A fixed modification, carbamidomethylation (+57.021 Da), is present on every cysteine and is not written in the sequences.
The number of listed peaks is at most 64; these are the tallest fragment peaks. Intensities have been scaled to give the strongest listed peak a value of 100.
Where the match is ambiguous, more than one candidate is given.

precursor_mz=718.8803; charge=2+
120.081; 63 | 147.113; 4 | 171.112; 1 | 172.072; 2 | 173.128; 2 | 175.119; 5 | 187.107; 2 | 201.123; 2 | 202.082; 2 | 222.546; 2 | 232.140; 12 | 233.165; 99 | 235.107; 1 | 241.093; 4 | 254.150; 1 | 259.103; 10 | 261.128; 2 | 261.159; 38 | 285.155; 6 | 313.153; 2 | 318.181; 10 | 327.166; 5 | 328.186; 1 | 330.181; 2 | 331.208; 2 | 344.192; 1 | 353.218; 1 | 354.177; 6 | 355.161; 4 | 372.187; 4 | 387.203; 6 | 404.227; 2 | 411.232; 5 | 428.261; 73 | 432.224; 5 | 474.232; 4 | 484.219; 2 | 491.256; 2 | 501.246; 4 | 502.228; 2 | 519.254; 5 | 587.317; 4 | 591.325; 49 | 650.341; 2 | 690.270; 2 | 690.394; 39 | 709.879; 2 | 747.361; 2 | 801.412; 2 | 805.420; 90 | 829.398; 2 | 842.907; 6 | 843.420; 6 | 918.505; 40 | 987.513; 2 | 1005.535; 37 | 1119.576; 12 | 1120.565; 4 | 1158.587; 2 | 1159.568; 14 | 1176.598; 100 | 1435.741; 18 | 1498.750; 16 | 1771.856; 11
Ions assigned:
175.119	y1 +R
232.140	y2 +G
331.208	y3 +V
428.261	y4 +P
591.325	y5 +Y
690.394	y6 +V
805.420	y7 +D
918.505	y8 +I
1005.535	y9 +S
1119.576	y10 +N
1176.598	y11 +G
261.159	b2 +FL
318.181	b3 +G
432.224	b4 +N
519.254	b5 +S
747.361	b7 +ID
411.232	y4-NH3
1158.587	y11-H2O
1159.568	y11-NH3
501.246	b5-H2O
502.228	b5-NH3
233.165	a2
404.227	a4
709.879	precursor-H2O++
171.112	internal LG
172.072	internal GN
173.128	internal SI-CO
201.123	internal SI
202.082	internal NS
241.093	internal GNS-H2O
254.150	internal PVG
259.103	internal GNS
285.155	internal LGN
328.186	internal IDV
372.187	internal LGNS
120.081	F immonium
Possible peptides:
1. FLGNSIDVYPVGR (high, 99%)
Modifications: none
Mass error: +0.1 ppm
Share of listed intensity explained: 86%
Bonds covered: 11 of 12
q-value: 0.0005
Observed mass: 1435.746 Da

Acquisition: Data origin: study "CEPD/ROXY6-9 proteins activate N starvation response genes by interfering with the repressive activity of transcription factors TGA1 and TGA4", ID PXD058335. The material is from Arabidopsis thaliana. Sample details: strain: Col-0; material: root; treatment: biotin 150 µM, 1 h; extract: streptavidin pull-down of biotinylated proteins. The protease used was trypsin. These spectra were measured on Q Exactive HF. Fragments with a clear isotope pattern were recalculated as singly charged ions.